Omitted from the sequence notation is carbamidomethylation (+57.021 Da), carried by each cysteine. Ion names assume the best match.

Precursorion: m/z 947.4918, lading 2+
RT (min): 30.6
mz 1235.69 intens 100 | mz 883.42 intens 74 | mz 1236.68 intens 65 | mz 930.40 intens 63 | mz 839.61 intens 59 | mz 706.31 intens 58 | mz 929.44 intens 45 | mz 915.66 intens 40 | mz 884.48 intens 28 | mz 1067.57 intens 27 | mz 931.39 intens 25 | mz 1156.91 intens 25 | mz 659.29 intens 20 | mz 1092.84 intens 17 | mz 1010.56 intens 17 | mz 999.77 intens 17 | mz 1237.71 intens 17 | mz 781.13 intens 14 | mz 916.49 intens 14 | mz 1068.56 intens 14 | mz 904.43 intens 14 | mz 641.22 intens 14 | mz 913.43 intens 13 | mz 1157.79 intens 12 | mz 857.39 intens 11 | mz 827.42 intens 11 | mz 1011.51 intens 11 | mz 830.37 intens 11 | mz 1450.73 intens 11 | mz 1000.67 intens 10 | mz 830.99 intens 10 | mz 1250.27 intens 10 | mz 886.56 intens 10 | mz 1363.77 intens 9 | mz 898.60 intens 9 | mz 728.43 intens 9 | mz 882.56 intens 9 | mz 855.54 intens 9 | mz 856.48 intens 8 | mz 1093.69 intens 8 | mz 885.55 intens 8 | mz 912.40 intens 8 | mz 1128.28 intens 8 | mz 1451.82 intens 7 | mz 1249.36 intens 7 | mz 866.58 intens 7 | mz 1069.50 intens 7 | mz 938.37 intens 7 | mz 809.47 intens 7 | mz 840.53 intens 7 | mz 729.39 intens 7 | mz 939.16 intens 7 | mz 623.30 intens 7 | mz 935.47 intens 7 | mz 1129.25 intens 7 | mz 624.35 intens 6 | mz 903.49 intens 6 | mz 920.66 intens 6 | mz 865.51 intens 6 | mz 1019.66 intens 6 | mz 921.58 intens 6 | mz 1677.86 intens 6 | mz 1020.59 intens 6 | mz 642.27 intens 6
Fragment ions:
728.43: y8
913.43: y11
1010.56: y12
1067.57: y13
1235.69: y15
1363.77: y16
855.54: y20^2+
659.29: b7
827.42: b9
884.48: b10
1677.86: b20
839.61: b20^2+
809.47: b9-H2O
866.58: b10-H2O
856.48: y10 or a10
1450.73: y17 or b18
885.55: b10 isotope
1011.51: y12 isotope
1068.56: y13 isotope
1236.68: y15 isotope
Ranked matches:
1. ALTASSQPAGPGGAGGGLARPT (99%)
Calculated monoisotopic mass: 1892.9704 Da | Backbone bonds with an ion: 8 of 21 | Measured neutral mass: 1892.969 Da | Termini: one end was not made by the enzyme | Order taken from the database: A1-L2, T3-S6, P8-A9, G12-A14, G15-R20, P21-T22

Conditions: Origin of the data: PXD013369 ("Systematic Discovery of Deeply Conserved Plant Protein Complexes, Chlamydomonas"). The biological source of the sample is Chlamydomonas reinhardtii. Proteins were cut into peptides with trypsin. Tandem mass spectra were obtained by CID. Low-resolution MS/MS; allow 0.5 m/z on fragment masses.